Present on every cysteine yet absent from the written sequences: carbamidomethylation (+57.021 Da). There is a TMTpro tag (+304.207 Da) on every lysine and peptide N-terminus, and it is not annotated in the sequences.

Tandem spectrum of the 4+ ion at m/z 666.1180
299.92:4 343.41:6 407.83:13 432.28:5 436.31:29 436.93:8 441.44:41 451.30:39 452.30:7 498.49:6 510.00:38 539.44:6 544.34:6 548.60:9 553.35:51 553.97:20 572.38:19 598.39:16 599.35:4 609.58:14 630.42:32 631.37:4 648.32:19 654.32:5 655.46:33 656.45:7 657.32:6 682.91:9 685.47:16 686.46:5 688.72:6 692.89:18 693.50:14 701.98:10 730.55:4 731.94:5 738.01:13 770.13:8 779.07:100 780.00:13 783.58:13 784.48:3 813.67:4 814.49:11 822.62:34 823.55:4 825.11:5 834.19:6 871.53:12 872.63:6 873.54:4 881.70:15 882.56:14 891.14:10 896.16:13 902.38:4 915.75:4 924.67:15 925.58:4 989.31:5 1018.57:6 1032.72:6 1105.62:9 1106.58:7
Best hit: APVIEGFSPTVYTNPEGFK
Reliability: 0.99
Not ruled out: -
Mods: only the fixed ones; Chemical formula: C112[13C]14H191N23[15N]4O35; Observed mass: 2660.443 Da; Stretches of unproven order: A1-V3, T10-V11, T13-N14, P15-E16
Peak assignments: y11(2+) (779.07), b8(2+) (553.35), y5(2+) (441.44), y1 (451.30), b7(2+) (510.00), y12(2+) (822.62), y3 (655.46), y8(2+) (630.42), b6(2+) (436.31), b3 (572.38), b11-18(2+) (692.89), y2 (598.39), b4 (685.47), y14(2+) (924.67), b5(2+) (407.83), y13(2+) (896.16), b12(2+) (783.58), b6 (871.53), b5 (814.49), b11(2+) (701.98), b14(2+) (891.14), b8 (1105.62), y3+i (656.45), b8+i (1106.58), y1+i (452.30), b7 (1018.57), a3 (544.34), b6+i (872.63), b17(2+) (1032.72), b4+i (686.46), y10(2+) (730.55), y2+i (599.35)

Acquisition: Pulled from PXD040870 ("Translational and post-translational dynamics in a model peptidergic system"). The material is from Rattus norvegicus. Proteolysis: trypsin. Measured on Orbitrap Fusion Lumos (CID). MS2 resolution: low (0.5 m/z tolerance).